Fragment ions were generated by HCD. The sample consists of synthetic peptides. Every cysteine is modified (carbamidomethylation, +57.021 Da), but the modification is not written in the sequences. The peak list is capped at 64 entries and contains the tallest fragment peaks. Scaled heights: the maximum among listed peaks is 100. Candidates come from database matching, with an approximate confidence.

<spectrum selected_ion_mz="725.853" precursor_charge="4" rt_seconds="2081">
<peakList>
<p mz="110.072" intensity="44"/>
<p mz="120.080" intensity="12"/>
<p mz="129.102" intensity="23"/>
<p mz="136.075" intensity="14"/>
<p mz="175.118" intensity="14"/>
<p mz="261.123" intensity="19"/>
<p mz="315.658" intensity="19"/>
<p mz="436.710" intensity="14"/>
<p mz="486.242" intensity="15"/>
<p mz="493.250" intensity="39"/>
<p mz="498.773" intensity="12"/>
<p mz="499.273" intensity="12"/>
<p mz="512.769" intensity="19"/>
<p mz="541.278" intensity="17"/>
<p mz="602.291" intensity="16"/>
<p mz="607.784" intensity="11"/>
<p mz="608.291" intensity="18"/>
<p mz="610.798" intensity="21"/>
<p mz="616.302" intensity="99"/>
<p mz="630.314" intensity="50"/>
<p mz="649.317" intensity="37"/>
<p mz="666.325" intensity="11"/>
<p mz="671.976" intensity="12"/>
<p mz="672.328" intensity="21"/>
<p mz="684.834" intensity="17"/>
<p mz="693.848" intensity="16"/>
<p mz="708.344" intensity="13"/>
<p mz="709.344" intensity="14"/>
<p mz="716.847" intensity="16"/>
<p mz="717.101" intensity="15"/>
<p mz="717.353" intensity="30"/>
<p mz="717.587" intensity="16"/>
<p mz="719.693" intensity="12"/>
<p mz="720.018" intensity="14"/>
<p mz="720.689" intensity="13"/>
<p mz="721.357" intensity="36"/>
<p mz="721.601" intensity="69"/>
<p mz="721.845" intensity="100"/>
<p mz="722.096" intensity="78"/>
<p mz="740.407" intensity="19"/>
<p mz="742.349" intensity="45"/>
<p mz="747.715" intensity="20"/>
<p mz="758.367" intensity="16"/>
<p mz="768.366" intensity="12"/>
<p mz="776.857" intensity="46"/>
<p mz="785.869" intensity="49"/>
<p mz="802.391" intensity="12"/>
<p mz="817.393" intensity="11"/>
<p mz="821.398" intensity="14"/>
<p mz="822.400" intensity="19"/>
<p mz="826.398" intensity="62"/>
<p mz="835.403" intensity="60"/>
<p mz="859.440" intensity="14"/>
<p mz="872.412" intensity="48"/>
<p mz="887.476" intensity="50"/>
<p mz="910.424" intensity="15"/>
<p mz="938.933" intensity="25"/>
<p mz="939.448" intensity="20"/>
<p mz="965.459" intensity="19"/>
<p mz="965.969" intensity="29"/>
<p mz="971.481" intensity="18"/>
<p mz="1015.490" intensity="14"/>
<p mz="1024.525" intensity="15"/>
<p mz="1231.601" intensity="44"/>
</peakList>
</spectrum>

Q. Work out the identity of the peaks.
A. 175.12 -> y1 +R, 493.25 -> y4 +GFN, 630.31 -> y5 +H, 315.66 -> y5^2+, 758.37 -> y6 +Q, 872.41 -> y7 +N, 436.71 -> y7^2+, 971.48 -> y8 +V, 486.24 -> y8^2+, 1231.60 -> y10 +PY, 616.30 -> y10^2+, 709.34 -> y12^2+ +SV, 802.39 -> y14^2+ +AD, 910.42 -> y16^2+ +TD, 938.93 -> y17^2+ +G, 671.98 -> y18^3+ +H, 740.41 -> b6, 887.48 -> b7 +F, 1024.53 -> b8 +H, 512.77 -> b8^2+, 541.28 -> b9^2+ +G, 649.32 -> b11^2+ +TD, 684.83 -> b12^2+ +A, 742.35 -> b13^2+ +D, 785.87 -> b14^2+ +S, 835.40 -> b15^2+ +V, 965.46 -> b17^2+ +PY, 822.40 -> b22^3+, 607.78 -> y10-NH3^2+, 776.86 -> b14-H2O^2+, 826.40 -> b15-H2O^2+, 721.36 -> p-H2O^4+, 721.60 -> p-NH3^4+, 261.12 -> PY internal, 602.29 -> PYVNQ internal, 110.07 -> imm. H, 120.08 -> imm. F, 136.08 -> imm. Y, 965.97 -> b17^2+ isotope

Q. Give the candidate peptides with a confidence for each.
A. NNERLLFHGTDADSVPYVNQHGFNR
ID confidence: confident, 99%

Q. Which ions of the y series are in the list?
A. y1, y4, y5, y6, y7, y8, y10, y12, y14, y16, y17 and y18.

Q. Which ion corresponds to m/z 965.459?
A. For m/z 965.459, the assignment is b17^2+: the first 17 residues (NNERLLFHGTDADSVPY), charge 2+.